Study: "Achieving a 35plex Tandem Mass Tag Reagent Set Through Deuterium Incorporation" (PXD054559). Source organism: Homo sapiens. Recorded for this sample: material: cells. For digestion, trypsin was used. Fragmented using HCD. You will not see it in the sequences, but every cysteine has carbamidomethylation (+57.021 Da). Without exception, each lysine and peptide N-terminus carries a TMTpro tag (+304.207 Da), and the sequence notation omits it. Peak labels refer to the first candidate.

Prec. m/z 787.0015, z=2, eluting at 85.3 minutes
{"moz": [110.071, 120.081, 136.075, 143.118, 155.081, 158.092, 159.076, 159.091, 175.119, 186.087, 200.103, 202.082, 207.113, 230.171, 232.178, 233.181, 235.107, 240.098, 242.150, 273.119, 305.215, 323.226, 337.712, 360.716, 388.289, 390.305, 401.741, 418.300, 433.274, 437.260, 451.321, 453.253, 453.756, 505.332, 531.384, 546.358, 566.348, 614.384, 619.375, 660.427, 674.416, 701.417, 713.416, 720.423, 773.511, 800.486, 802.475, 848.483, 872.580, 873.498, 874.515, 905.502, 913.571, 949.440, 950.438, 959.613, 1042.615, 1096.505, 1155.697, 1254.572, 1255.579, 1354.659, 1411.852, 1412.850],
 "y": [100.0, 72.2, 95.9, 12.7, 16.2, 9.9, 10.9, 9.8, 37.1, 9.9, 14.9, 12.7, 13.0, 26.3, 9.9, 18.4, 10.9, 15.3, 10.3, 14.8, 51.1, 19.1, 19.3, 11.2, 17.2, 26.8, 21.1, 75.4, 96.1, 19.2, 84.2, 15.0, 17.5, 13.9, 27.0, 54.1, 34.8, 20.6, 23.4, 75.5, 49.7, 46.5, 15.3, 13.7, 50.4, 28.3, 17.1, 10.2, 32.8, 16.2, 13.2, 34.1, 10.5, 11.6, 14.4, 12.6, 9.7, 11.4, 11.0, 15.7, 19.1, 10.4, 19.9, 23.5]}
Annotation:
m/z 136.075: Y immonium
m/z 305.215: tag ion
m/z 390.305: a1
m/z 418.300: b1
m/z 451.321: y1
m/z 531.384: b2
m/z 614.384: y2
m/z 660.427: b3
m/z 701.417: y3
m/z 773.511: b4
m/z 800.486: y4
m/z 872.580: b5
m/z 913.571: y5
m/z 959.613: b6
m/z 1042.615: y6
m/z 1155.697: y7
Top hit: LLEIVSYK
How sure: fairly high
Elemental formula: C62[13C]14H127N11[15N]4O19; Precursor error: +6.4 ppm; Intensity explained: 38%; From protein: Ubiquitin carboxyl-terminal hydrolase 7 (USP7, Q93009); Organism: Homo sapiens; Neutral mass: 1571.988 Da